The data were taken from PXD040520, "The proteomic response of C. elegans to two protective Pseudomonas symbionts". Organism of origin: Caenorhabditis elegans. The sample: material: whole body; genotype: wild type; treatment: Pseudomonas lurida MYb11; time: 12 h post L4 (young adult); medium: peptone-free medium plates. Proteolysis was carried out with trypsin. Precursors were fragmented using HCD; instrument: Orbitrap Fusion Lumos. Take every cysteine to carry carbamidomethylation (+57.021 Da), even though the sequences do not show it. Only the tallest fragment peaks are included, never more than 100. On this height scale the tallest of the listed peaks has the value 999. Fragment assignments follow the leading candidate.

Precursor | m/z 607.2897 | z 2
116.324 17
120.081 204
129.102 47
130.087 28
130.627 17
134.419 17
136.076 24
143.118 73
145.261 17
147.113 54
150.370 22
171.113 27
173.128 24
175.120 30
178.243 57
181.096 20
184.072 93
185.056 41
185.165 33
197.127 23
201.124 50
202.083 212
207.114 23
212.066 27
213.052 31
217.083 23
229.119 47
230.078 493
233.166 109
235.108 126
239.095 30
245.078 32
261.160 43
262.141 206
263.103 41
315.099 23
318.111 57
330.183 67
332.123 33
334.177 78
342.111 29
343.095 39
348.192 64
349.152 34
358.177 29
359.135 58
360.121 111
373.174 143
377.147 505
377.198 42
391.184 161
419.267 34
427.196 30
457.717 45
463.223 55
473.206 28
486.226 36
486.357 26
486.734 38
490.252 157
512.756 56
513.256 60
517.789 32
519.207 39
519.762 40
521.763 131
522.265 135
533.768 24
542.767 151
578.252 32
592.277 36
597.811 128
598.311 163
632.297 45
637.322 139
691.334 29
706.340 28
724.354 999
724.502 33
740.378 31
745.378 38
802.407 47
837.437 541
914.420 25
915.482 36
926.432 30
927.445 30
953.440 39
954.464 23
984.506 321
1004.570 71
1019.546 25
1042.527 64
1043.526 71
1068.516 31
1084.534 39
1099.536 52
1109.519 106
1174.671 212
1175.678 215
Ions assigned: {"y1": 147.113, "y2": 262.141, "y3": 391.184, "y4": 490.252, "y5": 637.322, "y6": 724.354, "y7": 837.437, "y8": 984.506, "y9": 1099.536, "b2": 230.078, "b3": 377.147, "y1-H2O": 129.102, "y1-NH3": 130.087, "y3-H2O": 373.174, "y6-H2O": 706.340, "b2-H2O": 212.066, "b2-NH3": 213.052, "b3-H2O": 359.135, "b3-NH3": 360.121, "b4-NH3": 473.206, "a2": 202.083, "a3": 349.152, "internal IS-CO": 173.128, "internal IS": 201.124, "internal SF-CO": 207.114, "internal ED-CO": 217.083, "internal VE": 229.119, "internal FI-CO": 233.166, "internal SF": 235.108, "internal ED": 245.078, "internal FI": 261.160, "internal DF": 263.103, "internal FIS-H2O": 330.183, "internal SFV": 334.177, "internal FIS": 348.192, "internal DFIS": 463.223, "Imm-F": 120.081}
Match: NDFISFVEDK
How sure: 0.99
Other candidates: none
Modifications: none | Chemical formula: C55H80N12O19 | Monoisotopic mass: 1212.5663 Da | Error: -1.2 ppm | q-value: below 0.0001 | Protein: Thioredoxin-related transmembrane protein 1 (dpy-11, G5EC91) | Position in protein: 116-125 | Order taken from the database: none